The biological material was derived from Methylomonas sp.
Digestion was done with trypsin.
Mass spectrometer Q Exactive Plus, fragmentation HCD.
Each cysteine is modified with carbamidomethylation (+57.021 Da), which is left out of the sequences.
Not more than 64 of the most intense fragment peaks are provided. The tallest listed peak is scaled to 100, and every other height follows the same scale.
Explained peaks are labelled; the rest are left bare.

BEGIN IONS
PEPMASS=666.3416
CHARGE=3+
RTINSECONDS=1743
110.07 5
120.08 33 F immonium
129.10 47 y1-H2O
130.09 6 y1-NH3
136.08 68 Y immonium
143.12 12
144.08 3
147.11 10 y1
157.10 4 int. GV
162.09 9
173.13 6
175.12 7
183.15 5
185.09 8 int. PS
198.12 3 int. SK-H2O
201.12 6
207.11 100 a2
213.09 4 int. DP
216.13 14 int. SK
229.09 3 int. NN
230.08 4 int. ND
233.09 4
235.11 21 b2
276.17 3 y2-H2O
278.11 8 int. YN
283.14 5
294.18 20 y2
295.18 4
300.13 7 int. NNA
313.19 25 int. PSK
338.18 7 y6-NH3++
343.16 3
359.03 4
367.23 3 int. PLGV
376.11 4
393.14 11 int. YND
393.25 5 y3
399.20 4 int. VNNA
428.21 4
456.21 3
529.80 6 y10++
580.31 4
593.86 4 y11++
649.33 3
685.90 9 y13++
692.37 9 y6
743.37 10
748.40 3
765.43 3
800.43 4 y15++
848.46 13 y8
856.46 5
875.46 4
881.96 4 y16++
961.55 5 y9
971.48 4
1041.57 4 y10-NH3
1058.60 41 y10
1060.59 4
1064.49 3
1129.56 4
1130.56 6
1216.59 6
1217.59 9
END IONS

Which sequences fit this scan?
SFYNDPSKPLGVNNAVFK
Posterior probability: 0.99

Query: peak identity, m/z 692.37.
That peak, m/z 692.37, is y6: the last 6 residues (NNAVFK), charge 1+.